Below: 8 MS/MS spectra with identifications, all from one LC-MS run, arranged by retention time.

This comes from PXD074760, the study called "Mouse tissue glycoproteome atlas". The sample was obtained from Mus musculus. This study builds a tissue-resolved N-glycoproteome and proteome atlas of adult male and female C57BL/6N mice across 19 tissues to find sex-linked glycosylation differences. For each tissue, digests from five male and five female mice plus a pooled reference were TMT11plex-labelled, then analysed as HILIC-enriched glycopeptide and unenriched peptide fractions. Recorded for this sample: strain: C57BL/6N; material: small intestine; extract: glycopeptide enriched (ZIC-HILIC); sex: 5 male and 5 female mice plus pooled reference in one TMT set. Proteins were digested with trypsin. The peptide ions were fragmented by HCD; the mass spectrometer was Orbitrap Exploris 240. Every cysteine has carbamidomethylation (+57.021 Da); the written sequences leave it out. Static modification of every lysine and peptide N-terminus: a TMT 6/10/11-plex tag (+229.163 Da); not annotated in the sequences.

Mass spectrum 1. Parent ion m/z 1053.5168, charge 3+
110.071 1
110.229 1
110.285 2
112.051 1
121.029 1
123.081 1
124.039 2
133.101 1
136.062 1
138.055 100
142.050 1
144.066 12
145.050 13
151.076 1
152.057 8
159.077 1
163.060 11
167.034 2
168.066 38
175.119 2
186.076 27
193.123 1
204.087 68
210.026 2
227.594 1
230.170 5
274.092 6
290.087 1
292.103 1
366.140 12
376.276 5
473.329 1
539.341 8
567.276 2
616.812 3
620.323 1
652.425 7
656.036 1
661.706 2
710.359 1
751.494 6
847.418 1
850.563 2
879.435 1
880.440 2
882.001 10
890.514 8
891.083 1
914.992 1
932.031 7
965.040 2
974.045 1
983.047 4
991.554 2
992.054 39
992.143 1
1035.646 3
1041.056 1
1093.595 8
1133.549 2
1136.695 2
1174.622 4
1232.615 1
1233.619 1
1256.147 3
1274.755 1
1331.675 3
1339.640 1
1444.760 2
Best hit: YNHTGQVVIYK carrying about 1379 Da of N-glycan of unsettled composition [good]
Peak labels:
m/z 376.276: y1
m/z 539.341: y2
m/z 652.425: y3
m/z 751.494: y4
m/z 850.563: y5
m/z 1035.646: y7
m/z 1136.695: y8
m/z 138.055: ox HexNAc fragment
m/z 144.066: ox HexNAc fragment
m/z 168.066: ox HexNAc-2H2O
m/z 186.076: ox HexNAc-H2O
m/z 204.087: ox HexNAc
m/z 366.140: ox HexHexNAc
m/z 661.706: Y1+++
m/z 890.514: Y0++
m/z 992.054: Y1++
m/z 1093.595: Y2++
m/z 1174.622: Y3++
m/z 159.077: int TG
m/z 110.071: H immonium
m/z 230.170: whole tag

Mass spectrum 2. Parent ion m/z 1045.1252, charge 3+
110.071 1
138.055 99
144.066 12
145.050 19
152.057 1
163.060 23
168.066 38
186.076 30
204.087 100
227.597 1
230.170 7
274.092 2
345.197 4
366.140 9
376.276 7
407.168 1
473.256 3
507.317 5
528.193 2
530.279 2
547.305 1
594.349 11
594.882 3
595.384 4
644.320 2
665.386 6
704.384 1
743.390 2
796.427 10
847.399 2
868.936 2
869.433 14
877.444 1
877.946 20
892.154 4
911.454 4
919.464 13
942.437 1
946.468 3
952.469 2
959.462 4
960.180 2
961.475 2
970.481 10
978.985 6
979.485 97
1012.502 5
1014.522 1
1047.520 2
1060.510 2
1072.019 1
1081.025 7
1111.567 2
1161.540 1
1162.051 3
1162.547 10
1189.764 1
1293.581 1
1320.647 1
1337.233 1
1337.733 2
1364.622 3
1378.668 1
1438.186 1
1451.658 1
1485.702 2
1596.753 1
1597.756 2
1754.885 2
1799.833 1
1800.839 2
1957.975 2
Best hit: DQGN(HexNAc2Hex6)VTDMASMK [good]
Modified residues: an N-glycan of composition HexNAc2Hex6 on N4
Mass error: +1.2 ppm
Intensity explained: 76%
Protein's organism: Mus musculus
Peak labels:
m/z 376.276: y1
m/z 507.317: y2
m/z 594.349: y3
m/z 665.386: y4
m/z 796.427: y5
m/z 911.454: y6
m/z 1012.502: y7
m/z 1111.567: y8
m/z 345.197: b1
m/z 473.256: b2
m/z 530.279: b3
m/z 644.320: b4
m/z 743.390: b5
m/z 959.462: b7
m/z 1161.540: b9
m/z 942.437: b7-NH3
m/z 138.055: ox HexNAc fragment
m/z 144.066: ox HexNAc fragment
m/z 168.066: ox HexNAc-2H2O
m/z 186.076: ox HexNAc-H2O
m/z 204.087: ox HexNAc
m/z 366.140: ox HexHexNAc
m/z 528.193: ox Hex2HexNAc
m/z 877.946: Y0++
m/z 979.485: Y1++
m/z 1081.025: Y2++
m/z 1162.051: Y3++
m/z 1754.885: Y0
m/z 1957.975: Y1
m/z 230.170: whole tag

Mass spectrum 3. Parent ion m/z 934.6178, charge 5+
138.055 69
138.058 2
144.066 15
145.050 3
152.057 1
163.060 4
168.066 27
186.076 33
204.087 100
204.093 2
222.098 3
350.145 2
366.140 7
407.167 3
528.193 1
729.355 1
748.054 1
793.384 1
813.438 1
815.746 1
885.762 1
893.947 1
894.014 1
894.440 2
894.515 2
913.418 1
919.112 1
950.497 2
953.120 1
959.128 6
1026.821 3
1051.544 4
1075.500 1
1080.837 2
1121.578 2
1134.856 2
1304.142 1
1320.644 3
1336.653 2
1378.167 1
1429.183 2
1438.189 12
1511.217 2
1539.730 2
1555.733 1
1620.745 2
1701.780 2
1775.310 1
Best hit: FTFTSHTPGDHQICLHSNSTR, glycosylated (about 1997 Da of glycan, composition uncertain) [good]
Peak labels:
m/z 813.438: b5
m/z 950.497: b6
m/z 1051.544: b7
m/z 1320.644: b10
m/z 729.355: b11++
m/z 793.384: b12++
m/z 138.055: ox HexNAc fragment
m/z 144.066: ox HexNAc fragment
m/z 168.066: ox HexNAc-2H2O
m/z 186.076: ox HexNAc-H2O
m/z 204.087: ox HexNAc
m/z 366.140: ox HexHexNAc
m/z 528.193: ox Hex2HexNAc
m/z 959.128: Y1+++
m/z 1026.821: Y2+++
m/z 1075.500: Y2+Fuc+++
m/z 1080.837: Y3+++
m/z 1134.856: Y4+++
m/z 1336.653: Y0++
m/z 1438.189: Y1++
m/z 1511.217: Y1+Fuc++
m/z 1539.730: Y2++
m/z 1620.745: Y3++
m/z 1701.780: Y4++
m/z 407.167: int PGDH

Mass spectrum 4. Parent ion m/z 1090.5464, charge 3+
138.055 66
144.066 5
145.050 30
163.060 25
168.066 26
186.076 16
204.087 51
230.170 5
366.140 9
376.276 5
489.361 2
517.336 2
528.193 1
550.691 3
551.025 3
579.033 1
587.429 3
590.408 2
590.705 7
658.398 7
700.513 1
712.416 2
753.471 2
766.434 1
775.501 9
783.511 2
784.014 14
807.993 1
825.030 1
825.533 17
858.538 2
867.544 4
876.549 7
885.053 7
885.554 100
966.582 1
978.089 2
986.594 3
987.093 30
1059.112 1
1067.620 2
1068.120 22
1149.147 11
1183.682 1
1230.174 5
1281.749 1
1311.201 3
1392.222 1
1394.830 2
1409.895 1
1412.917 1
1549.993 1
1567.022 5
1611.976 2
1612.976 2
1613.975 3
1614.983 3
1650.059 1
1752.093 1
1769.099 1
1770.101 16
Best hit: KLNYTLK carrying about 1703 Da of N-glycan of unsettled composition [good]
Peak labels:
m/z 376.276: y1
m/z 489.361: y2
m/z 590.408: y3
m/z 753.471: y4
m/z 587.429: b1
m/z 700.513: b2
m/z 138.055: ox HexNAc fragment
m/z 144.066: ox HexNAc fragment
m/z 168.066: ox HexNAc-2H2O
m/z 186.076: ox HexNAc-H2O
m/z 204.087: ox HexNAc
m/z 366.140: ox HexHexNAc
m/z 528.193: ox Hex2HexNAc
m/z 590.705: Y1+++
m/z 658.398: Y2+++
m/z 712.416: Y3+++
m/z 766.434: Y4+++
m/z 784.014: Y0++
m/z 885.554: Y1++
m/z 987.093: Y2++
m/z 1068.120: Y3++
m/z 1149.147: Y4++
m/z 1230.174: Y5++
m/z 1567.022: Y0
m/z 1770.101: Y1
m/z 230.170: whole tag

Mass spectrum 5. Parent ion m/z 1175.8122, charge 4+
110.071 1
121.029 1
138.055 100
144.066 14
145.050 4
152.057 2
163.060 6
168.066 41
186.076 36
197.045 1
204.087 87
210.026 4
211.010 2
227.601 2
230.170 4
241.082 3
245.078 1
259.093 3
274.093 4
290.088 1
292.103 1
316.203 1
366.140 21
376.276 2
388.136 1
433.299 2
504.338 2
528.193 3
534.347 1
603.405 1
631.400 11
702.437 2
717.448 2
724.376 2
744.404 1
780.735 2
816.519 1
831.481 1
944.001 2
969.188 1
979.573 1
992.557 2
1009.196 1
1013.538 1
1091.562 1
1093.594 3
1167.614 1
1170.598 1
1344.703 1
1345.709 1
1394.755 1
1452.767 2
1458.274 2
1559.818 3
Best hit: VVVGEHNLSQNDGTEQYVNVQK, glycosylated (about 1785 Da of glycan, composition uncertain) [good]
Peak labels:
m/z 376.276: y1
m/z 504.338: y2
m/z 603.405: y3
m/z 717.448: y4
m/z 816.519: y5
m/z 979.573: y6
m/z 1394.755: y10
m/z 138.055: ox HexNAc fragment
m/z 144.066: ox HexNAc fragment
m/z 168.066: ox HexNAc-2H2O
m/z 186.076: ox HexNAc-H2O
m/z 204.087: ox HexNAc
m/z 366.140: ox HexHexNAc
m/z 528.193: ox Hex2HexNAc
m/z 1458.274: Y0++
m/z 1559.818: Y1++
m/z 110.071: H immonium
m/z 230.170: whole tag

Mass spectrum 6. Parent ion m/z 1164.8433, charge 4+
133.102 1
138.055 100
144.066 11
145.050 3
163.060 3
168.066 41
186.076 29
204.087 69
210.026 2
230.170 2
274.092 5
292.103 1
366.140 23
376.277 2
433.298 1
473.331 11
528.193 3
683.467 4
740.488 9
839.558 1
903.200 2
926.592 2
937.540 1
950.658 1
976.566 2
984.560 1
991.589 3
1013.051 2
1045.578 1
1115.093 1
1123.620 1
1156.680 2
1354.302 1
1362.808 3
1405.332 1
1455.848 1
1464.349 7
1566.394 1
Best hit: KLHINYNNLTESVGPLPK carrying about 1931 Da of N-glycan of unsettled composition, taking the precursor as the M+1 isotope peak [good]
Peak labels:
m/z 376.277: y1
m/z 473.331: y2
m/z 683.467: y4
m/z 740.488: y5
m/z 839.558: y6
m/z 926.592: y7
m/z 1156.680: y9
m/z 1013.051: y16++
m/z 950.658: b4
m/z 1455.848: b8
m/z 984.560: b13-NH3++
m/z 138.055: ox HexNAc fragment
m/z 144.066: ox HexNAc fragment
m/z 168.066: ox HexNAc-2H2O
m/z 186.076: ox HexNAc-H2O
m/z 204.087: ox HexNAc
m/z 366.140: ox HexHexNAc
m/z 528.193: ox Hex2HexNAc
m/z 976.566: Y1+++
m/z 1362.808: Y0++
m/z 1464.349: Y1++
m/z 230.170: whole tag

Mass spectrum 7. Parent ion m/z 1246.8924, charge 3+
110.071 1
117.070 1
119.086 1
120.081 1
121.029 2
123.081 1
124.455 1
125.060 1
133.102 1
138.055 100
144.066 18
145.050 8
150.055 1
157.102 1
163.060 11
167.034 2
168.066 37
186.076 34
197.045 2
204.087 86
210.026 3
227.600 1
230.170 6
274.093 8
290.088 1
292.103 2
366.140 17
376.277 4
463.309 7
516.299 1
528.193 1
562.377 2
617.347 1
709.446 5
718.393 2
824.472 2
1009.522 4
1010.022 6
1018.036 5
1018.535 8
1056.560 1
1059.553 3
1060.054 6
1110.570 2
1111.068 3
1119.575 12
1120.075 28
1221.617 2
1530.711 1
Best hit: GTQTTNFTMDFVSK with an N-glycan of about 1703 Da, composition not settled, taking the precursor as the M+1 isotope peak [good]
Peak labels:
m/z 376.277: y1
m/z 463.309: y2
m/z 562.377: y3
m/z 709.446: y4
m/z 824.472: y5
m/z 1056.560: y7
m/z 516.299: b3
m/z 617.347: b4
m/z 718.393: b5
m/z 138.055: ox HexNAc fragment
m/z 144.066: ox HexNAc fragment
m/z 168.066: ox HexNAc-2H2O
m/z 186.076: ox HexNAc-H2O
m/z 204.087: ox HexNAc
m/z 366.140: ox HexHexNAc
m/z 528.193: ox Hex2HexNAc
m/z 1018.036: Y0++
m/z 1119.575: Y1++
m/z 120.081: F immonium
m/z 230.170: whole tag
m/z 1018.535: Y0++ iso1
m/z 1120.075: Y1++ iso1

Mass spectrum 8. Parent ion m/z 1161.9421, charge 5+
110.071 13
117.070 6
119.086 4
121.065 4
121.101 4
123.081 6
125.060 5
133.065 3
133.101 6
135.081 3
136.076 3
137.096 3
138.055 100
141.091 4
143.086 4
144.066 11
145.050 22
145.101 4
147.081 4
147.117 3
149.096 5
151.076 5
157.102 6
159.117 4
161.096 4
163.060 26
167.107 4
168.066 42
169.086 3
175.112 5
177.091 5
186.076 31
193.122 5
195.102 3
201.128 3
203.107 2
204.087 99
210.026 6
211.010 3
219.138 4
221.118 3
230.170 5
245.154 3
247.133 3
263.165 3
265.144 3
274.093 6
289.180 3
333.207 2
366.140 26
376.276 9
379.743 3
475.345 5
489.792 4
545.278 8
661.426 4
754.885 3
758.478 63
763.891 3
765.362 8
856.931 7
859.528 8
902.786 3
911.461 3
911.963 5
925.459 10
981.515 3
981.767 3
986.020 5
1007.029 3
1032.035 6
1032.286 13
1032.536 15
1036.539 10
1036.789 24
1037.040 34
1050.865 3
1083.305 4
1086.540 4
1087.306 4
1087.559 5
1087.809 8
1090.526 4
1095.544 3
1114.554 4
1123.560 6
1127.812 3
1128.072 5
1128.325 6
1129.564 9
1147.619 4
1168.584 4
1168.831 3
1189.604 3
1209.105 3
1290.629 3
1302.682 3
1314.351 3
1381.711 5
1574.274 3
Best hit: AEDYGPVEVISHWHPN(HexNAc2Hex9)ITINIVDDHTPWVK isolated at M+1 [good]
Modified residues: an N-glycan of composition HexNAc2Hex9 on N16
Intensity explained: 63%
Protein's organism: Mus musculus
Peak labels:
m/z 376.276: y1
m/z 475.345: y2
m/z 661.426: y3
m/z 758.478: y4
m/z 379.743: y4++
m/z 859.528: y5
m/z 545.278: b3
m/z 765.362: b5
m/z 1090.526: b8
m/z 1189.604: b9
m/z 1302.682: b10
m/z 763.891: b12++
m/z 856.931: b13++
m/z 925.459: b14++
m/z 1087.559: b17++
m/z 489.792: y6-H2O++
m/z 754.885: b12-H2O++
m/z 1129.564: b18-NH3++
m/z 138.055: ox HexNAc fragment
m/z 144.066: ox HexNAc fragment
m/z 168.066: ox HexNAc-2H2O
m/z 186.076: ox HexNAc-H2O
m/z 204.087: ox HexNAc
m/z 366.140: ox HexHexNAc
m/z 1036.539: Y1++++
m/z 1087.306: Y2++++
m/z 1381.711: Y1+++
m/z 110.071: H immonium
m/z 136.076: Y immonium
m/z 230.170: whole tag
m/z 1036.789: Y1++++ iso1
m/z 1037.040: Y1++++ iso2